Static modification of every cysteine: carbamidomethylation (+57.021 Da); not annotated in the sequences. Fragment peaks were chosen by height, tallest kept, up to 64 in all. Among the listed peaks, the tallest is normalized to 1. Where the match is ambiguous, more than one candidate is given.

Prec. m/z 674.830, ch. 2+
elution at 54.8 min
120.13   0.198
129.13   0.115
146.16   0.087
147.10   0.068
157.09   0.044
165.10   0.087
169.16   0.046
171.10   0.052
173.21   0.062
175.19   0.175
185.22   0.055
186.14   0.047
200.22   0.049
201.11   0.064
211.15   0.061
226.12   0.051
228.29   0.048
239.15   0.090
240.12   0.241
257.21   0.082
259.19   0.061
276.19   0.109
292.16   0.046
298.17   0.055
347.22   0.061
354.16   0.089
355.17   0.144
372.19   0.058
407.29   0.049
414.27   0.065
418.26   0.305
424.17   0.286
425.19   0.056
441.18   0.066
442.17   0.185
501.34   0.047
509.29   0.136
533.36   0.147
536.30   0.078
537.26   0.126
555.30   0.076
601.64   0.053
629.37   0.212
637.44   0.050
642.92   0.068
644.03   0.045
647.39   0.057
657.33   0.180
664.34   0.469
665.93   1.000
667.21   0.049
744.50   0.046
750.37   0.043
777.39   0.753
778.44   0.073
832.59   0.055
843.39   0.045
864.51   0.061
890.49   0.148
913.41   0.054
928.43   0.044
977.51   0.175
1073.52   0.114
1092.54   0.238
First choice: QQDSIIMDAATR [very strong]
Mods: none | Chemical formula: C54H93N17O21S | Theoretical neutral mass: 1347.6453 Da | Matched intensity: 63% | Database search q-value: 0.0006 | Measured neutral mass: 1347.645 Da
Ions assigned: 157.09 (y1-H2O+), 175.19 (y1+), 239.15 (b2-H2O+), 240.12 (b2-NH3+), 257.21 (b2+), 259.19 (y2-NH3+), 276.19 (y2+), 347.22 (y3+), 354.16 (b3-H2O+), 355.17 (b3-NH3+), 372.19 (b3+), 418.26 (y4+), 441.18 (b4-H2O+), 442.17 (b4-NH3+), 533.36 (y5+), 555.30 (b5-NH3+), 647.39 (y6-NH3+), 664.34 (y6+), 665.93 (precursor-H2O++), 777.39 (y7+), 778.44 (y7+ M+1), 890.49 (y8+), 913.41 (b8-H2O+), 977.51 (y9+), 1073.52 (b10+), 1092.54 (y10+)

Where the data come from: Recorded for this sample: organism: Salmonella enterica serovar Typhimurium; material: cells; medium: M9CA medium with glucose. Peptides were produced with trypsin as the protease. MS used: Orbitrap Fusion Lumos. Fragment masses are of low resolution, good to about 0.5 m/z.